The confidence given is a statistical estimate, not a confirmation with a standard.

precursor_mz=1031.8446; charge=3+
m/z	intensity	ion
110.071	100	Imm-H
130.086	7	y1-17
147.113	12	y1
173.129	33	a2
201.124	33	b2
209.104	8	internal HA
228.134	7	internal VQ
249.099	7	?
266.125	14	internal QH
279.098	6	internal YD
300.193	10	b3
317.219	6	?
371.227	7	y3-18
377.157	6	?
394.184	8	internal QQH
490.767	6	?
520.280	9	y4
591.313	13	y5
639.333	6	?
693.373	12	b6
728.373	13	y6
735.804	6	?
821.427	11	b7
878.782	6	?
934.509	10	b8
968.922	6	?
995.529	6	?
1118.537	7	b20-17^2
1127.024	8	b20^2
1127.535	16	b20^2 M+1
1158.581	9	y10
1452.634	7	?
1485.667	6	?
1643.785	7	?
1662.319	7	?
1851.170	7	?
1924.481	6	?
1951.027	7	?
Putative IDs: {"SLVQQHQLVYDALGDHMTTDIHAMELK": "90%"}
Mods: none | Elemental formula: C134H213N37O43S2 | Calculated monoisotopic mass: 3092.5059 Da | Precursor mass error: +1.9 ppm | Explained intensity: 78% | Taxon: Haloferax volcanii | Stretches of unproven order: S1-L2, Q4-H6, V9-M17, T18-D20, M24-L26

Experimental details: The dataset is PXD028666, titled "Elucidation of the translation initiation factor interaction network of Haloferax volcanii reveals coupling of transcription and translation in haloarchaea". The sample derives from Haloferax volcanii. Sample conditions: material: cytoplasmic extract, nickel affinity eluate; extract: His6-tag co-affinity isolation, tryptic digest. Digestion was done with trypsin. MS/MS on LTQ Orbitrap Velos, fragmentation by HCD.